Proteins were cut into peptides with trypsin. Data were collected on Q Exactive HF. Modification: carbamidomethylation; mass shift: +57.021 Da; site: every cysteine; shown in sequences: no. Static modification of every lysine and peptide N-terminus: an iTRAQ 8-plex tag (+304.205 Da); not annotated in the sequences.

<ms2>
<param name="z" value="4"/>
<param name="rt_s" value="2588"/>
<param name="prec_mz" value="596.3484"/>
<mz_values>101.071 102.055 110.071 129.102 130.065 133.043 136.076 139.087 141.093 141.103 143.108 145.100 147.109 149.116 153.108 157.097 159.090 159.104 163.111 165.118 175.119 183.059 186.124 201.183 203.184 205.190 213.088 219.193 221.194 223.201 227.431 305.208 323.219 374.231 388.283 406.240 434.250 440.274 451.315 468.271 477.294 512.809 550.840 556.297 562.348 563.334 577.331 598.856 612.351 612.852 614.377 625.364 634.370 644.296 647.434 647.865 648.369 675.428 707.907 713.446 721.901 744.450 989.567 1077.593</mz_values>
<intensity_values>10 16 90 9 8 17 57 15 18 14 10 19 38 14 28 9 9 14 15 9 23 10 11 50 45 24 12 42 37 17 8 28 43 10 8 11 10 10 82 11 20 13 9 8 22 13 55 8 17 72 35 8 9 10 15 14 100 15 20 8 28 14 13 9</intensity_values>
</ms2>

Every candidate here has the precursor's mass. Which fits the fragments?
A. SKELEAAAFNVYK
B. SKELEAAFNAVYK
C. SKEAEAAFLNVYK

Answer: C, SKEAEAAFLNVYK. Matched b and y ions stand at 4 for A, 4 for B and 9 for C.

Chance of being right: 0.99
What each peak is:
y1	451.315
y2	614.377
y3	713.446
b3²⁺	477.294
b4²⁺	512.809
b5²⁺	577.331
b6²⁺	612.852
b7²⁺	648.369
b8²⁺	721.901
immonium E	102.055
immonium Y	136.076
tag ion	305.208